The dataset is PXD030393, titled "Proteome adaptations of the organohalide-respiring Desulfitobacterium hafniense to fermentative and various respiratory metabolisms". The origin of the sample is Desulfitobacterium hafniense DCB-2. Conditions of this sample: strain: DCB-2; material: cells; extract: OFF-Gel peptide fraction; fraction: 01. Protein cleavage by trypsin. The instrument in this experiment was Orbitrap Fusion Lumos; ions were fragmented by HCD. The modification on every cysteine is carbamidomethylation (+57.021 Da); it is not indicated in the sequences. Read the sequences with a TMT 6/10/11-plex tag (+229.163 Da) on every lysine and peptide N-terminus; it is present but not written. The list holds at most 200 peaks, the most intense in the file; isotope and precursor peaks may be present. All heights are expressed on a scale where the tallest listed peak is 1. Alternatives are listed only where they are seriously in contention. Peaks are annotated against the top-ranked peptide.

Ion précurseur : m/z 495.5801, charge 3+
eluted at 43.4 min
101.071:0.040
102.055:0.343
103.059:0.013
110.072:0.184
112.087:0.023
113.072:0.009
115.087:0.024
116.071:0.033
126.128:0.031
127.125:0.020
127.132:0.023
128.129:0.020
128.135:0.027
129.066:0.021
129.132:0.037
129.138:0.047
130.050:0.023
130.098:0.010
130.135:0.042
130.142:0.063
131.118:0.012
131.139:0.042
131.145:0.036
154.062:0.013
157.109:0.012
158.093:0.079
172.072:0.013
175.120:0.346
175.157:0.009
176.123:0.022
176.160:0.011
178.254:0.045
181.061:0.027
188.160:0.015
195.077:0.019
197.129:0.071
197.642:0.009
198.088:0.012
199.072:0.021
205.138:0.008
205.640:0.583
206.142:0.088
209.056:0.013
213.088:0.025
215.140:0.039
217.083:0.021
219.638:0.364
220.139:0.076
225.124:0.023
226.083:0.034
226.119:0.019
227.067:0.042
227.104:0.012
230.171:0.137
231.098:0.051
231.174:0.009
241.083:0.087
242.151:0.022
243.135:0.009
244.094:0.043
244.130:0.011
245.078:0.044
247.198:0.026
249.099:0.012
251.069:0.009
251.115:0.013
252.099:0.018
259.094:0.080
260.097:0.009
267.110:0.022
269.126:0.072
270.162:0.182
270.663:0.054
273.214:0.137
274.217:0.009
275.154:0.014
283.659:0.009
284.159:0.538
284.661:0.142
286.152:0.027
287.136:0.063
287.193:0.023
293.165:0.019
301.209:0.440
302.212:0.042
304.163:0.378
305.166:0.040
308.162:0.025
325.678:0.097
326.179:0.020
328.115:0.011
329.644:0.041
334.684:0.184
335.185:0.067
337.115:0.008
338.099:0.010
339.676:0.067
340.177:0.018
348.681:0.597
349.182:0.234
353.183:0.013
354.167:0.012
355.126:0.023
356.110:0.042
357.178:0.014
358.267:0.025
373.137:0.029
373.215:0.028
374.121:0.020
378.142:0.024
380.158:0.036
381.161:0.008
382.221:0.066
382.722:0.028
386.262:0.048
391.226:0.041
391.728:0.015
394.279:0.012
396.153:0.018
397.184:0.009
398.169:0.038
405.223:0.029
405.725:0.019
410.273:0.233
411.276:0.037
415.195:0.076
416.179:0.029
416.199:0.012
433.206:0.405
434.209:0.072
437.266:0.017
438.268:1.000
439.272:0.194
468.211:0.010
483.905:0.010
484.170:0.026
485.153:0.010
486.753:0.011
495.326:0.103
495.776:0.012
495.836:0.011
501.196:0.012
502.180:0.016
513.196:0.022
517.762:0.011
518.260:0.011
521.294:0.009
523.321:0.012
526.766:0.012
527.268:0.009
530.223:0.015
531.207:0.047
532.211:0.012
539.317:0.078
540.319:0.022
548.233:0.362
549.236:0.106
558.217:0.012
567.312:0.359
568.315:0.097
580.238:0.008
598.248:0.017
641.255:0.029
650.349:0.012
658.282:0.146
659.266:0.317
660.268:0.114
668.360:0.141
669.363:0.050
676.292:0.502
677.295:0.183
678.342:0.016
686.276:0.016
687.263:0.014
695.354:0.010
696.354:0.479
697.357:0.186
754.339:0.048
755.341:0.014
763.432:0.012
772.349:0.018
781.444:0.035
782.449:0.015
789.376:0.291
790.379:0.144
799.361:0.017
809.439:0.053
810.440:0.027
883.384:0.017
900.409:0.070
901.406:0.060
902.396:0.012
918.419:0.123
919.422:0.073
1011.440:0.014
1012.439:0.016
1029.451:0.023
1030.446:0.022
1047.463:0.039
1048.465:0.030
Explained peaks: immonium Q at 101.071, immonium E at 102.055, immonium E iso1 at 103.059, immonium H at 110.072, immonium R-NH3 at 112.087, reporter ion at 126.128, reporter ion at 127.125, reporter ion at 127.132, reporter ion at 128.129, reporter ion at 128.135, reporter ion at 129.132, reporter ion at 129.138, reporter ion at 130.135, reporter ion at 130.142, reporter ion at 131.139, reporter ion at 131.145, y1-H2O+ at 157.109, y1-NH3+ at 158.093, y1+ at 175.120, y1+ iso1 at 176.123, internal EI-CO at 215.140, internal DE-CO at 217.083, b2++ at 219.638, b2++ iso1 at 220.139, internal EI-H2O at 225.124, internal DE-H2O at 227.067, intact tag at 230.171, internal EE-CO at 231.098, intact tag iso1 at 231.174, internal EE-H2O at 241.083, internal IQ at 242.151, internal EI at 243.135, internal QD at 244.094, internal DE at 245.078, internal HE-H2O at 249.099, internal EE at 259.094, internal EE iso1 at 260.097, internal HE at 267.110, a1+ at 273.214, a1+ iso1 at 274.217, b3-H2O++ at 275.154, b3++ at 284.159, b3++ iso1 at 284.661, y2-H2O+ at 286.152, y2-NH3+ at 287.136, b1+ at 301.209, b1+ iso1 at 302.212, y2+ at 304.163, y2+ iso1 at 305.166, y5-H2O++ at 329.644, b4-H2O++ at 339.676, b4-H2O++ iso1 at 340.177, b4++ at 348.681, b4++ iso1 at 349.182, internal QDE-H2O at 355.126, internal DEE-H2O at 356.110, internal IQD at 357.178, internal QDE at 373.137, internal DEE at 374.121, internal HEE-H2O at 378.142, internal HEE at 396.153, b5++ at 405.223, b5++ iso1 at 405.725, a2+ at 410.273, a2+ iso1 at 411.276, y3-H2O+ at 415.195, y3-NH3+ at 416.179, y3-H2O+ iso1 at 416.199, y3+ at 433.206, y3+ iso1 at 434.209, b2+ at 438.268, b2+ iso1 at 439.272, internal QDEE at 502.180, b7-H2O++ at 517.762, b7-H2O++ iso1 at 518.260, b7++ at 526.766, b7++ iso1 at 527.268, y4-H2O+ at 530.223, y4-NH3+ at 531.207, y4-NH3+ iso1 at 532.211, a3+ at 539.317, a3+ iso1 at 540.319, y4+ at 548.233, y4+ iso1 at 549.236, b3+ at 567.312, b3+ iso1 at 568.315, y5-H2O+ at 658.282, y5-NH3+ at 659.266, y5-NH3+ iso1 at 660.268, a4+ at 668.360, a4+ iso1 at 669.363, y5+ at 676.292, y5+ iso1 at 677.295, b4-H2O+ at 678.342, b4+ at 696.354, b4+ iso1 at 697.357, y6-NH3+ at 772.349, a5+ at 781.444, a5+ iso1 at 782.449, y6+ at 789.376, y6+ iso1 at 790.379, b5+ at 809.439, b5+ iso1 at 810.440, y7-H2O+ at 900.409, y7-H2O+ iso1 at 901.406, y7+ at 918.419, y7+ iso1 at 919.422, y8-H2O+ at 1029.451, y8-H2O+ iso1 at 1030.446, y8+ at 1047.463, y8+ iso1 at 1048.465
Rank 1: AHEEIQDEER [very strong, 99%]
Modifications: only the fixed ones
Chemical formula: C58[13C]4H98N17[15N]O24
Theoretical neutral mass: 1483.7106 Da
Mass error: +5.3 ppm
Bonds covered: 9 of 9
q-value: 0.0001
Protein match: Major facilitator superfamily MFS_1 (Dhaf_1170, B8G114)
Residues: 197-206
Neutral mass: 1483.718 Da
Order taken from the database: none